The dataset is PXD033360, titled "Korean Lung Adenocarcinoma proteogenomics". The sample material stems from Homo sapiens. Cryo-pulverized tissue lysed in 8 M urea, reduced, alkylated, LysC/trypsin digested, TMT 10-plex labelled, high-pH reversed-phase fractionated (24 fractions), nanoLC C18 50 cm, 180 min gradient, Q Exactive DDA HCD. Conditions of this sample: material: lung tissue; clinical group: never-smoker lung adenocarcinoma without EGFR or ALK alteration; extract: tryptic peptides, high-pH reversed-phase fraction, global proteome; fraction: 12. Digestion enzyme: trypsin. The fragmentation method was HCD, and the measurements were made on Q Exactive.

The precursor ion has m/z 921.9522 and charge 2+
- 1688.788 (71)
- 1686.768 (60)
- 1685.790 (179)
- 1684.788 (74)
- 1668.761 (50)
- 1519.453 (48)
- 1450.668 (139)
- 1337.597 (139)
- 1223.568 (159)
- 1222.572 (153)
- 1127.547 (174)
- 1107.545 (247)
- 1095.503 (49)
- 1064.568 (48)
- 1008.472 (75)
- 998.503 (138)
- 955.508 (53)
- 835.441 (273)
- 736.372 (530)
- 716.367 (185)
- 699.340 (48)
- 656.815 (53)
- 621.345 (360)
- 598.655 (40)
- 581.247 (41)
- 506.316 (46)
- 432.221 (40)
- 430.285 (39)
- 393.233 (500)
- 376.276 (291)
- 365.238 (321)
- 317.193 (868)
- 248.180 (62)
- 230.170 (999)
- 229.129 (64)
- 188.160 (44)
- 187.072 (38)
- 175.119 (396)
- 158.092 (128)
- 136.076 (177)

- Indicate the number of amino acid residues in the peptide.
  14 amino acid residues.

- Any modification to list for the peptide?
  The answer is yes: a TMT 6/10/11-plex tag on the N-terminus.

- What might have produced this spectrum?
  (tmt)-YLDDVYENAVDAAR
Conf.: very likely

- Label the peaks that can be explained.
  * 175.119 = y1
* 317.193 = y3
* 432.221 = y4
* 716.367 = y7
* 1008.472 = y9
* 1107.545 = y10
* 1222.572 = y11
* 1337.597 = y12
* 1450.668 = y13
* 393.233 = b1
* 506.316 = b2
* 621.345 = b3
* 736.372 = b4
* 835.441 = b5
* 998.503 = b6
* 1127.547 = b7
* 158.092 = y1-NH3
* 229.129 = y2-NH3
* 699.340 = y7-NH3
* 1223.568 = b8-H2O
* 365.238 = a1
* 187.072 = int(DA)
* 136.076 = immonium Y
* 230.170 = cleaved tag

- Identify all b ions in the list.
  b1, b2, b3, b4, b5, b6 and b7.